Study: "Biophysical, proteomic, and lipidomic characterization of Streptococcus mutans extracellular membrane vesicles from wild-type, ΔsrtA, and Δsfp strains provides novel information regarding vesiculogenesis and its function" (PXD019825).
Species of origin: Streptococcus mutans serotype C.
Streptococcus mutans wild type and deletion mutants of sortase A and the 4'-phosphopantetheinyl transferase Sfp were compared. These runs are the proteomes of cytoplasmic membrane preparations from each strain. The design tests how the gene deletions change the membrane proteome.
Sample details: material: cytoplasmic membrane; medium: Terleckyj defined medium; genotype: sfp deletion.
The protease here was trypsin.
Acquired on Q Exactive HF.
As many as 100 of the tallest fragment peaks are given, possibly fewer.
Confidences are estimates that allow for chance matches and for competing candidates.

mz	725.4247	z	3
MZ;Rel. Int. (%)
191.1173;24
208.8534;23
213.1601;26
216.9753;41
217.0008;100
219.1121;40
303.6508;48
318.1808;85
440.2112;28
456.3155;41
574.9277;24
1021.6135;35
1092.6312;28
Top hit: AFVLVPLNDIASELVHPVLK [probable, 90%]
Modifications: none
Formula: C103H168N24O27
Precursor mass error: +0.5 ppm
Share of listed intensity explained: 57%
Backbone bonds with an ion: 5 of 19
Protein's organism: Streptococcus mutans
Precursor neutral mass: 2173.252 Da
Marked peaks: 318.1808 -> b3+, 456.3155 -> y4+, 219.1121 -> b2+, 1021.6135 -> y9+, 1092.6312 -> y10+, 440.2112 -> int(PLND), 213.1601 -> int(VL), 191.1173 -> a2+